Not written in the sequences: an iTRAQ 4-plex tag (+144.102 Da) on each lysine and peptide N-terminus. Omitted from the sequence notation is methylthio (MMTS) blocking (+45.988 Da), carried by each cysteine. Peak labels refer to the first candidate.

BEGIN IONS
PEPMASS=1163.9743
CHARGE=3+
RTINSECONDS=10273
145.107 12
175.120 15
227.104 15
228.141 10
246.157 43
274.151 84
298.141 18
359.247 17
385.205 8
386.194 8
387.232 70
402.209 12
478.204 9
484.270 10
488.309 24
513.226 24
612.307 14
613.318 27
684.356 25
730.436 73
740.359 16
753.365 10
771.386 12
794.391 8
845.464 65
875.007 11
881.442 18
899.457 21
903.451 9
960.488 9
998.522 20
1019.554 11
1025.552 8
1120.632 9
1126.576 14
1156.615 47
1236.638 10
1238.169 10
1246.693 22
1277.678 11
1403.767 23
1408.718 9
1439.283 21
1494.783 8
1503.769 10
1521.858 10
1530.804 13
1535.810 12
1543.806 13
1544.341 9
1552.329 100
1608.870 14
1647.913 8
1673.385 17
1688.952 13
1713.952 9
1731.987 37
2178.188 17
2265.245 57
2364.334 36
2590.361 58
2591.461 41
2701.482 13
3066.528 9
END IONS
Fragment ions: 175.120 -> y1 | 488.309 -> y4 | 730.436 -> y6 | 845.464 -> y7 | 960.488 -> y8 | 1156.615 -> y10 | 875.007 -> y15 2+ | 2265.245 -> y20 | 2364.334 -> y21 | 1246.693 -> y22 2+ | 2591.461 -> y23 | 1403.767 -> y25 2+ | 1439.283 -> y26 2+ | 1552.329 -> y28 2+ | 274.151 -> b1 | 387.232 -> b2 | 613.318 -> b4 | 684.356 -> b5 | 771.386 -> b6 | 899.457 -> b7 | 998.522 -> b8 | 1126.576 -> b9 | 2178.188 -> b19 | 1608.870 -> b28 2+ | 1521.858 -> y13-NH3 | 1731.987 -> y15-NH3 | 1238.169 -> y22-NH3 2+ | 2701.482 -> y24-H2O | 1494.783 -> y27-H2O 2+ | 1543.806 -> y28-NH3 2+ | 881.442 -> b7-H2O | 246.157 -> a1 | 359.247 -> a2 | 513.226 -> internal PEASQ | 145.107 -> intact tag
Possible identities:
1. EIPEASQVQVSQSLTPLLIRPVDDLELTVR, 99%
Modifications: only the fixed ones | Monoisotopic mass: 3488.9212 Da | Precursor error: -5.8 ppm | Matched intensity: 74% | Bond coverage: 18 of 29 | From protein: DNA-directed RNA polymerase subunit alpha (rpoA, A0A2W1K6M9) | Protein's organism: Acidithiobacillus ferrooxidans | Observed mass: 3488.901 Da

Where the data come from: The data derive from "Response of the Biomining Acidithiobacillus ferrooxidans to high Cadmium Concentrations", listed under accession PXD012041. The specimen is from Acidithiobacillus ferrooxidans ATCC 53993. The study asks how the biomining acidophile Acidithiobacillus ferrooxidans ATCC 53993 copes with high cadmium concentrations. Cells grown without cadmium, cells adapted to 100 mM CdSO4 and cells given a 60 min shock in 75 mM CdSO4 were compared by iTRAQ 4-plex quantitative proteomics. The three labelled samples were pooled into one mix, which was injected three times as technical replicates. Recorded for this sample: strain: ATCC 53993; material: cells; itraq mix: control (114), adapted to 100 mM CdSO4 (115), 60 min shock in 75 mM CdSO4 (116). The digestion used trypsin. The peptides were measured on TripleTOF 5600.